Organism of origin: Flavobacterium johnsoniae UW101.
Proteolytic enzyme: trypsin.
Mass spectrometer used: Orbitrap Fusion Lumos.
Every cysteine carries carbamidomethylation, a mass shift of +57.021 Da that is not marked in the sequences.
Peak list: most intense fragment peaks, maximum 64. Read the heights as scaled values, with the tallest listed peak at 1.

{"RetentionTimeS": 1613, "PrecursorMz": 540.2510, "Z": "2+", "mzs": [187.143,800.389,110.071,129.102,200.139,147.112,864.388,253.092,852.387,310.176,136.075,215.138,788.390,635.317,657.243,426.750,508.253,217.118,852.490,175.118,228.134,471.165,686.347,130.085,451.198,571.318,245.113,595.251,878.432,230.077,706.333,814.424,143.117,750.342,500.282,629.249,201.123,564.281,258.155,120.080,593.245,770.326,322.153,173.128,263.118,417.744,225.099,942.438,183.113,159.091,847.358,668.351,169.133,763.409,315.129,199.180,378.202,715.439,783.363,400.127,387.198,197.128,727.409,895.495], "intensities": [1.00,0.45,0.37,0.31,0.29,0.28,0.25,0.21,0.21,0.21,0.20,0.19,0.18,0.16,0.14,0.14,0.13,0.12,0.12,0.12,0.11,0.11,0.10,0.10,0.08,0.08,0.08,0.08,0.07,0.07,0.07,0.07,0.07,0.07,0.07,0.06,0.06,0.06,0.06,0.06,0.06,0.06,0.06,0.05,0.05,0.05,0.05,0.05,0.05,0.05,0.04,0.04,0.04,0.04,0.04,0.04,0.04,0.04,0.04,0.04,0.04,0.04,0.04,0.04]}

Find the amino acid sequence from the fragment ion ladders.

Neutral precursor mass: 1078.487 Da, from m/z 540.2510 at charge 2+.

Reading from the C-terminal end, the y series starts at water plus a proton (19.018):
y1 147.112: +128.094 = K
y2 310.176: +163.064 = Y
y? 942.438: +632.262 = an open gap
Gap from the last y ion to MH+: 137.06 = H

b ions, from the N-terminus, starting at a proton (1.007):
b2 253.092: +252.085 = a gap that fits D + H (order open)
b3 400.127: +147.035 = M(+15.99)
b4 471.165: +71.038 = A
b5 657.243: +186.078 = W
b6 770.326: +113.083 = L/I
From the last b ion up to MH+ less water: 291.16 = a gap that fits K + Y (order open)

Between the cleavages of b 253.092 and y 942.438, by the precursor mass: 115.03 = D

The matched sequence, HDM[Oxidation]AWIYK, has a theoretical mass of 1078.491 Da. Caveat: nothing in these steps tells L from I.

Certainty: very strong
Annotation: Imm-H at 110.07, y1-H2O at 129.10, y1-NH3 at 130.09, Imm-Y at 136.08, y1 at 147.11, Imm-W at 159.09, a2 at 225.10, b2 at 253.09, y2 at 310.18, b3 at 400.13, b4 at 471.17, parent-CH4SO^2 at 508.25, b5-CH4SO at 593.25, a5 at 629.25, b5 at 657.24, b6-CH4SO at 706.33, y6-CH4SO at 763.41, b6 at 770.33, y7 at 942.44
Another precursor seems to contribute: TLNDAIEM[Oxidation]R (2+, m/z 539.76): y1 at 175.12, b2 at 215.14, y2 at 322.15, y3 at 451.20, y4 at 564.28, y5 at 635.32, y6 at 750.34, y7 at 864.39